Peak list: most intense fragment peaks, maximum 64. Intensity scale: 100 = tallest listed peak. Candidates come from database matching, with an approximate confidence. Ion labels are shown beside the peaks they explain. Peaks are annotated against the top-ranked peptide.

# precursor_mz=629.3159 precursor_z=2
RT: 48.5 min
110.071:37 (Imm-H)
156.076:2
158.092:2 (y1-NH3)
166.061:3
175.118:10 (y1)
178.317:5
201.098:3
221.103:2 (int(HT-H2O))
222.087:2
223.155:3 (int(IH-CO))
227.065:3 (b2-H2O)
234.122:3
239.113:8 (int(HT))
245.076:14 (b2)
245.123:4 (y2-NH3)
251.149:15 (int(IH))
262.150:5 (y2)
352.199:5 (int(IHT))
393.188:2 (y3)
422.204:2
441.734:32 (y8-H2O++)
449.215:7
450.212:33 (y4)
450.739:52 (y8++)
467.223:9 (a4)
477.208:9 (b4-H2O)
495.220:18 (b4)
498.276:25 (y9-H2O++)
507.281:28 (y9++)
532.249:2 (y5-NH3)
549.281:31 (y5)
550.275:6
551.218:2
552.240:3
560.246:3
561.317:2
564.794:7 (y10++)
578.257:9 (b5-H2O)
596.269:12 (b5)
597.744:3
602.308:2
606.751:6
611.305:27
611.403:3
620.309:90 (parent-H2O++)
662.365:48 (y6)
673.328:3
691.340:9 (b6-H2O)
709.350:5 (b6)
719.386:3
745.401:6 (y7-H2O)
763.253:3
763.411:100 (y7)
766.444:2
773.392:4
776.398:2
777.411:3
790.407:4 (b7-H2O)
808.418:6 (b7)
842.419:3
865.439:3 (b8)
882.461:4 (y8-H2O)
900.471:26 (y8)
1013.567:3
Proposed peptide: EDIHTLVGMSR (0.99)
Mods: none | Monoisotopic mass: 1256.6183 Da | Error: -0.9 ppm | Bond coverage: 10 of 10 | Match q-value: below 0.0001 | From protein: Eukaryotic translation initiation factor 3 subunit A (TIF32, A0A511K8Y7) | Location: 235-245 | Cleavage: one end was not made by the enzyme

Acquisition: Species in the dataset: Yarrowia lipolytica and Rhodotorula toruloides. Sample details: strain: IFO0880; material: cells; method: label-free data-dependent acquisition, Orbitrap Fusion Lumos. The digesting enzyme was trypsin. Ions fragmented via HCD.